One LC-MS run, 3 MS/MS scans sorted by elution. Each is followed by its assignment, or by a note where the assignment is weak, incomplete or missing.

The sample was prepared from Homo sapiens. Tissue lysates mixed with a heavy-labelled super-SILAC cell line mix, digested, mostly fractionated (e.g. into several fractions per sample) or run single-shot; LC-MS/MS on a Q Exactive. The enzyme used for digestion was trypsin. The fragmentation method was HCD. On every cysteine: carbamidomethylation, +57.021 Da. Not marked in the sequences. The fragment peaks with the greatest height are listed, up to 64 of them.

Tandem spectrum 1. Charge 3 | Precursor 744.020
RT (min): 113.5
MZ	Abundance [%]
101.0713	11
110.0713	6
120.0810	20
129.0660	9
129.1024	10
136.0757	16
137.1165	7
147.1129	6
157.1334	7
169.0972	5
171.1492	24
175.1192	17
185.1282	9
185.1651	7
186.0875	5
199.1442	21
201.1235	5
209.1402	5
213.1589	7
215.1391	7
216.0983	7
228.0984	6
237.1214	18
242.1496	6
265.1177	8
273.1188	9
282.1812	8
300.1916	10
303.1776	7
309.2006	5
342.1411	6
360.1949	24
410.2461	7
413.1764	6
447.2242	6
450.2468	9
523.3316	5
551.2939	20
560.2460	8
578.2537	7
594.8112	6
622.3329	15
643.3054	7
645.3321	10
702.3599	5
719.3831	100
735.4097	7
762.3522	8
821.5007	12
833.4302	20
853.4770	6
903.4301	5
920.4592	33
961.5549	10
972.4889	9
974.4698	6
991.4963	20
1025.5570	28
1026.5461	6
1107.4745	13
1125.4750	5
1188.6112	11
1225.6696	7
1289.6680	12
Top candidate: GAGSSAFSQSSGTLASNPATFQR picked at isotope +1
Est. probability: 90%
Runners-up: n/a
Formula: C93H145N29O35
Cleavages seen: 14 of 22
Explained peaks: y1 175.1192, y2 303.1776, y3 450.2468, y4 551.2939, y5 622.3329, y6 719.3831, y6++ 360.1949, y7 833.4302, y8 920.4592, y9 991.4963, b2 129.0660, b3 186.0875, b4 273.1188, b7 578.2537, b13 1125.4750, y6-NH3 702.3599, y8-NH3 903.4301, y9-NH3 974.4698, y11-NH3 1188.6112, b5-H2O 342.1411, b6-H2O 413.1764, b7-H2O 560.2460, b13-H2O 1107.4745, a2 101.0713, internal LA-CO 157.1334, internal PA 169.0972, internal LA 185.1282, internal TL 215.1391, internal SQ 216.0983, Imm-F 120.0810

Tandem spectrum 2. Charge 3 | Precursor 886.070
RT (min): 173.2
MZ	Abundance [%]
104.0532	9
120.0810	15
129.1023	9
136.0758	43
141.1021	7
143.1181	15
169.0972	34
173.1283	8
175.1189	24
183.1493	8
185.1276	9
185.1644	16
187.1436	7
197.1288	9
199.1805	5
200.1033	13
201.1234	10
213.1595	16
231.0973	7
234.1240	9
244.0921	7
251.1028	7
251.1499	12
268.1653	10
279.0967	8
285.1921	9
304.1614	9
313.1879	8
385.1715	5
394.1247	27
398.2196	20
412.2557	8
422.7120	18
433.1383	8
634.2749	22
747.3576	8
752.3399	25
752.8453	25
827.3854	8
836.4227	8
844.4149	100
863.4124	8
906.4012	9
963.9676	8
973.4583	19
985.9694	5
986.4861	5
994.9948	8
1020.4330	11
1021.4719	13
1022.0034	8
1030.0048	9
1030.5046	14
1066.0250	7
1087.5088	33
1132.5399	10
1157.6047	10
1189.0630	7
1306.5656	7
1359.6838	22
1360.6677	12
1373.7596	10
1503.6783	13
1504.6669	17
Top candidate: YDDMAAAM(ox)KNVTELNEPLSNEER
Est. probability: 50%
Runners-up: YDDM(ox)AAAMKNVTELNEPLSNEER (prob. 40%)
Explained peaks for the first candidate: y1 175.1189, y2 304.1614, y5 634.2749, y6 747.3576, y7 844.4149, y7++ 422.7120, y8 973.4583, y9 1087.5088, b2 279.0967, b3 394.1247, y7-NH3 827.3854, y18-H2O++ 1022.0034, a2 251.1028, internal DDMA 433.1383, Imm-M 104.0532, Imm-Y 136.0758

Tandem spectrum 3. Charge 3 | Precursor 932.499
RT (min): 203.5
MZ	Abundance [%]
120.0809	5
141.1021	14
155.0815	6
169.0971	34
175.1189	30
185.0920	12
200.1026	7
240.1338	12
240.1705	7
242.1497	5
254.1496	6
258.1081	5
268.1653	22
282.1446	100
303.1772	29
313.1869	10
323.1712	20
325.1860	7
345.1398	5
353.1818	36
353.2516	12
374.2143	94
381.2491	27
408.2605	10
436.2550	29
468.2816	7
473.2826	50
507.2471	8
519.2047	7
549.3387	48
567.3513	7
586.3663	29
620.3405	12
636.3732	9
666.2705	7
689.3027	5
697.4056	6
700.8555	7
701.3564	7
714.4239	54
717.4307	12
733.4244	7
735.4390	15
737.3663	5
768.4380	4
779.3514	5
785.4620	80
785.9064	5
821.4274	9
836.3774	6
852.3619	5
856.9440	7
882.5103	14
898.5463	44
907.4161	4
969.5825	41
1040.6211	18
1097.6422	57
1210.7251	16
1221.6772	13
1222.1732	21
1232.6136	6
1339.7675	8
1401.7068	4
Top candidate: (carb)-AAPAPGLISVFSSSQELGAALAQLVAQR
Est. probability: 90%
Runners-up: n/a
Formula: C123H203N35O39
Cleavages seen: 14 of 27
Explained peaks: y1 175.1189, y2 303.1772, y3 374.2143, y4 473.2826, y5 586.3663, y6 714.4239, y7 785.4620, y8 898.5463, y9 969.5825, y10 1040.6211, y11 1097.6422, y12 1210.7251, y13 1339.7675, y24++ 1221.6772, y7-NH3 768.4380, internal AP-CO 141.1021, internal PG 155.0815, internal AP 169.0971, internal AQ 200.1026, internal APA 240.1338, internal QL 242.1497, internal QE 258.1081, internal PGL 268.1653, internal LAQ 313.1869, internal PAPG 323.1712, internal SQE 345.1398, internal PGLI 381.2491, internal PAPGL 436.2550, internal PGLIS 468.2816, internal PAPGLI 549.3387, internal PGLISV 567.3513, Imm-F 120.0809, y24++ M+1 1222.1732